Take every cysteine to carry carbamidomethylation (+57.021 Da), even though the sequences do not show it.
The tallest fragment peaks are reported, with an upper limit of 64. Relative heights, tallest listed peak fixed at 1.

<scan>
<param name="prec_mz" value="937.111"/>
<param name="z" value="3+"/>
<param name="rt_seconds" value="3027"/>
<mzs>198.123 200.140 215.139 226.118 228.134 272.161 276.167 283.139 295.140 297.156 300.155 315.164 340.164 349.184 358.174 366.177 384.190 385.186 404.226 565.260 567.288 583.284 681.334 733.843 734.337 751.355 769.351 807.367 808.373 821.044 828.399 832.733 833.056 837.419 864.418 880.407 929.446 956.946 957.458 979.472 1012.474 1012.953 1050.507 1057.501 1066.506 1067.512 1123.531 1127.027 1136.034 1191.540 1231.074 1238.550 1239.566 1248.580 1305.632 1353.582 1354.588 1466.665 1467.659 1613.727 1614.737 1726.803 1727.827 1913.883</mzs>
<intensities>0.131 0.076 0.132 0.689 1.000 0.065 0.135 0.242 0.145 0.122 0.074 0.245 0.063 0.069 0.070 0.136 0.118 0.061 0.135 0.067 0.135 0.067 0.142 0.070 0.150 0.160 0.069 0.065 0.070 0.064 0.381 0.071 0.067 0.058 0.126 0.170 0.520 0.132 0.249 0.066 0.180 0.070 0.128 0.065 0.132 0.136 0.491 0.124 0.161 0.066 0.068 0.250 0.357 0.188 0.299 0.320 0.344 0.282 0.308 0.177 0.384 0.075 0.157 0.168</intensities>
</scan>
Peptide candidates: {"(carb)-ALSPQGTAQGELFLDDGHTFNYQTR": 0.99}
Modified residues: carbamylation on the N-terminus; Theoretical neutral mass: 2808.3103 Da; Matched intensity: 68%; Bond coverage: 16 of 24; From protein: Neutral alpha-glucosidase AB (GANAB, Q14697); Protein positions: 833-857; Protein's organism: Homo sapiens; Neutral mass: 2808.311 Da; Residues the ladder does not order: A1-L2, P4-Q9, G10-E11, T24-R25
Labelled peaks:
ion	m/z
y2	276.167
y3	404.226
y4	567.288
y5	681.334
y6	828.399
y7	929.446
y8	1066.506
y9	1123.531
y10	1238.550
y11	1353.582
y12	1466.665
y12++	733.843
y13	1613.727
y13++	807.367
y14	1726.803
y16++	956.946
b2	228.134
b3	315.164
y17-NH3++	1012.474
y20-NH3++	1127.027
y22-NH3++	1239.566
b3-H2O	297.156
b9-NH3	880.407
a2	200.140
int(PQ-CO)	198.123
int(PQ)	226.118
int(PQG)	283.139
int(GEL)	300.155
int(QGTA)	358.174
int(PQGT)	384.190
int(PQGTAQ)	583.284
y8 iso1	1067.512
y11 iso1	1354.588
y12 iso1	1467.659

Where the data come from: The sample originates from Homo sapiens. Sample details: material: lung tissue; clinical group: lung squamous cell carcinoma tumor; method: label-free LC-MS/MS, Q Exactive, basic reversed-phase fractionation; fraction: bRPLC fraction 06. Spectra were acquired by HCD fragmentation.